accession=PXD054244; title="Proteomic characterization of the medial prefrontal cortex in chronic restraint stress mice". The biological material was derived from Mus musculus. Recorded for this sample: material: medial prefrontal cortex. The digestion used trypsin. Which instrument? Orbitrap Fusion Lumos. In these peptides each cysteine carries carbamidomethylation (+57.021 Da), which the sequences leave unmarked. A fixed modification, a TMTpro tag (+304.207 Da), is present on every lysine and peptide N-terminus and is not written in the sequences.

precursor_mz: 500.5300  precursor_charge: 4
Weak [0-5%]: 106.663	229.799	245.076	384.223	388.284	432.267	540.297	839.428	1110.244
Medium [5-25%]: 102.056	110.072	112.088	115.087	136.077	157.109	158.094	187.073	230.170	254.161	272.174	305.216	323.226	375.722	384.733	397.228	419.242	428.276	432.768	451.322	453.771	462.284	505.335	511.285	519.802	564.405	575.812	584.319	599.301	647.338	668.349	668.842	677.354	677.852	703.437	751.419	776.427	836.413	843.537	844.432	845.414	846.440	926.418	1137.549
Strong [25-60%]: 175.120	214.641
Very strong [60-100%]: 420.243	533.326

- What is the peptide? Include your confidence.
  DLLGEEDIPREPRR
Match probability: 99%

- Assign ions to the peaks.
  102.056 [immonium E], 112.088 [immonium R-NH3], 157.109 [y1-H2O], 158.094 [y1-NH3], 175.120 [y1], 187.073 [internal-GE], 214.641 [y3++], 245.076 [internal-ED], 254.161 [internal-PR], 305.216 [tag ion], 397.228 [y6-NH3++], 420.243 [b1], 428.276 [y3], 453.771 [y7-NH3++], 462.284 [y7++], 505.335 [a2], 511.285 [y8-NH3++], 519.802 [y8++], 533.326 [b2], 540.297 [y4-NH3], 575.812 [y9-NH3++], 584.319 [y9++], 668.349 [y11-H2O++], 668.842 [y11-NH3++], 677.354 [y11++], 677.852 [y11++ iso1], 703.437 [b4]

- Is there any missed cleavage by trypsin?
  2, after R10 and R13.

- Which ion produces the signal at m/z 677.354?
  The peak at m/z 677.354 belongs to y11++, i.e. the last 11 residues (GEEDIPREPRR), charge 2+.

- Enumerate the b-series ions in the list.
  b1, b2 and b4.